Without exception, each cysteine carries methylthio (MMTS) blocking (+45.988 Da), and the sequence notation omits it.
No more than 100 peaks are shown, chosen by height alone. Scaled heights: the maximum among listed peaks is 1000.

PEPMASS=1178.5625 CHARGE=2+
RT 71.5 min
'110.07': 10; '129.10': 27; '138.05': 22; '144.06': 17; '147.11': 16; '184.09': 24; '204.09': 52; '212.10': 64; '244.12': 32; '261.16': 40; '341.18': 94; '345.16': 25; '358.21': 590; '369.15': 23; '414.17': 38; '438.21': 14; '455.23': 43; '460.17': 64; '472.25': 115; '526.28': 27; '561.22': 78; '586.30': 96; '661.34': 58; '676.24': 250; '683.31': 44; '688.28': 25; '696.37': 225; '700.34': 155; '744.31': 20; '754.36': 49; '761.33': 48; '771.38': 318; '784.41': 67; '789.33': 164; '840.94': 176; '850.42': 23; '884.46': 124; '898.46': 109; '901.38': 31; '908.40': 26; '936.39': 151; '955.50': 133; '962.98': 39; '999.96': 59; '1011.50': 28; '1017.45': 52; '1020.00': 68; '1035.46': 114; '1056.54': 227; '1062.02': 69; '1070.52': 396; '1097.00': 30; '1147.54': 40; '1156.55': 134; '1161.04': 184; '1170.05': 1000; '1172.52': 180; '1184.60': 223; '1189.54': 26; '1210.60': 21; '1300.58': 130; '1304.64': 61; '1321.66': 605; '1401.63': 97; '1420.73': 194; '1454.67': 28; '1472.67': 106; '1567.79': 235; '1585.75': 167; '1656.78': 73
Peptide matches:
1) TDTNEDIFVHQTAIANNNPNK (0.99)
Modified residues: none
Formula: C99H154N30O37
Theoretical neutral mass: 2355.1091 Da
Backbone bonds with an ion: 19 of 20
Fragment ions: 110.07 [imm(H)]; 129.10 [y1-H2O]; 147.11 [y1]; 212.10 [NP internal]; 261.16 [y2]; 341.18 [y3-NH3]; 358.21 [y3]; 414.17 [b4-H2O]; 455.23 [y4-NH3]; 460.17 [DTNE internal]; 472.25 [y4]; 561.22 [b5]; 586.30 [y5]; 661.34 [y12^2+]; 676.24 [b6]; 683.31 [y6-NH3]; 700.34 [y6]; 761.33 [a7]; 771.38 [y7]; 784.41 [y14^2+]; 789.33 [b7]; 840.94 [y15^2+]; 884.46 [y8]; 898.46 [y16^2+]; 908.40 [a8]; 936.39 [b8]; 955.50 [y9]; 962.98 [y17^2+]; 999.96 [b18^2+]; 1011.50 [y18-NH3^2+]; 1017.45 [b9-H2O]; 1020.00 [y18^2+]; 1035.46 [b9]; 1056.54 [y10]; 1062.02 [y19-NH3^2+]; 1070.52 [y19^2+]; 1097.00 [b20-NH3^2+]; 1170.05 [precursor-NH3^2+]; 1172.52 [b10]; 1184.60 [y11]; 1300.58 [b11]; 1304.64 [y12-NH3]; 1321.66 [y12]; 1401.63 [b12]; 1420.73 [y13]; 1454.67 [b13-H2O]; 1472.67 [b13]; 1567.79 [y14]; 1585.75 [b14]; 1656.78 [b15]

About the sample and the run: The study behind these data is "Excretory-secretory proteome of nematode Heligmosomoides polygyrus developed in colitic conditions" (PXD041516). Sample organism: Heligmosomoides polygyrus bakeri. Recorded for this sample: material: excretory-secretory products; time: L4 stage (6 days post infection). Protease used: trypsin. Instrument used: LTQ Orbitrap Elite.